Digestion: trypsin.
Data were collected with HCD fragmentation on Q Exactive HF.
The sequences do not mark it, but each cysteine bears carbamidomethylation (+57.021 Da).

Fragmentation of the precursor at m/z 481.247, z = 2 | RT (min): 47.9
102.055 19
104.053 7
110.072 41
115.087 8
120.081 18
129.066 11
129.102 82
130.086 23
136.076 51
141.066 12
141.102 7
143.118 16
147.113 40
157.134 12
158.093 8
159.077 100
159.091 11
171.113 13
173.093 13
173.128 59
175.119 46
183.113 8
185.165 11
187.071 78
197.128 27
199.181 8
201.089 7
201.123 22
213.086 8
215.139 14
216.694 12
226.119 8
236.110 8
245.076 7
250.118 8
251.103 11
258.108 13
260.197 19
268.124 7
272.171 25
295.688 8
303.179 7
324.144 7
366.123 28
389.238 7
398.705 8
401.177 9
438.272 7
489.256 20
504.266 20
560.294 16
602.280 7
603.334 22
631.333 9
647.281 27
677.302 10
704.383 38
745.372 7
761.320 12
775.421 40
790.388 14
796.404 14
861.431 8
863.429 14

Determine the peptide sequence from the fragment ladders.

Precursor m/z 481.247, charge 2+, neutral mass 960.479 Da.

y series, reading in from the C-terminus, initial value water plus a proton (19.018):
y1 147.113: +128.095 = K
y2 260.197: +113.084 = L/I
y3 389.238: +129.041 = E
y4 504.266: +115.028 = D
y5 603.334: +99.068 = V
y6 704.383: +101.049 = T
y7 775.421: +71.038 = A
How far from the last y ion to MH+? 186.07 = possibly W, or A + D, or E + G

b ions: N-terminus first, starting mass one proton (1.007):
b? 187.071: +186.064 = possibly W, or A + D, or E + G
b? 258.108: +71.037 = A

Putting the steps together: [186.064]ATVDELK. This is not a full sequence. Read L as L or I.

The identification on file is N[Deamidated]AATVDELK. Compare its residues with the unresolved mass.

186.064 = N[Deamidated]A (calculated 186.064)
Its calculated mass is 960.476 Da, and the precursor gives 960.479.

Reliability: 98%
Peak assignments: 159.077 [a2], 129.102 [y1-H2O], 187.071 [b2], 147.113 [y1], 775.421 [y7], 704.383 [y6], 130.086 [y1-NH3], 603.334 [y5], 504.266 [y4], 260.197 [y2], 102.055 [Imm-E], 258.108 [b3], 389.238 [y3]